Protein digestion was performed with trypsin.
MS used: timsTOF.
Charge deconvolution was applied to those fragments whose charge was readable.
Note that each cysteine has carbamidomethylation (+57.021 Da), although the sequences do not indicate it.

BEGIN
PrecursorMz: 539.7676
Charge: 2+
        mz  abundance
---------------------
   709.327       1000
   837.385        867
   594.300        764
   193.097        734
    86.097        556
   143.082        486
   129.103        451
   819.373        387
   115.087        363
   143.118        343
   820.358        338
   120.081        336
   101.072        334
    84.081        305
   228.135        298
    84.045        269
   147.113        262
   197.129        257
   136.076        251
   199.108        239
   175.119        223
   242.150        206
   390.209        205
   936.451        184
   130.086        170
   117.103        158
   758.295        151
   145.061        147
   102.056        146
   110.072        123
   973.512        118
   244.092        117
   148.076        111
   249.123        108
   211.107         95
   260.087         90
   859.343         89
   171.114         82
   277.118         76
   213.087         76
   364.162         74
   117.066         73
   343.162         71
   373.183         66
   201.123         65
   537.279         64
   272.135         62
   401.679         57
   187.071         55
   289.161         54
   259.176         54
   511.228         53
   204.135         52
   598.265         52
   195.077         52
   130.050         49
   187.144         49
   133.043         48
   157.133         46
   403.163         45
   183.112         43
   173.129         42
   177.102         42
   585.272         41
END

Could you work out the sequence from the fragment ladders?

Precursor at m/z 539.7676 and 2+, hence neutral mass 1077.521 Da.

y fragments, read from the C-terminus, starting with one water and one proton (19.018):
y1 175.119: +156.101 = R
y2 289.161: +114.042 = N
y3 390.209: +101.048 = T
y4 537.279: +147.070 = F
y5 594.300: +57.021 = G
y6 709.327: +115.027 = D
y7 837.385: +128.058 = Q
y8 936.451: +99.066 = V
From: last y ion; to: whole peptide (MH+); difference: 142.08 = a mass that would fit A + A

Series: b; read from: N-terminus; start: a proton (1.007):
b2 143.082: +142.075 = a mass that would fit A + A
b3 242.150: +99.068 = V

Partial sequence: <142.075>VQDGFTNR.

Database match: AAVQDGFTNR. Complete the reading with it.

142.075 Da is AA, whose residues add up to 142.074.
Calculated mass 1077.520 Da; observed 1077.521 Da.

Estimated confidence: 0.99
Matched peaks: 84.05 [imm Q-NH3], 101.07 [imm Q], 115.09 [a2], 120.08 [imm F], 143.08 [b2], 143.12 [internal-AV-CO], 171.11 [internal-AV], 175.12 [y1], 228.14 [internal-VQ], 242.15 [b3], 244.09 [internal-QD], 249.12 [internal-FT], 272.14 [y2-NH3], 289.16 [y2], 343.16 [internal-VQD], 373.18 [y3-NH3], 390.21 [y3], 537.28 [y4], 594.30 [y5], 709.33 [y6], 819.37 [y7-H2O], 820.36 [y7-NH3], 837.39 [y7], 936.45 [y8]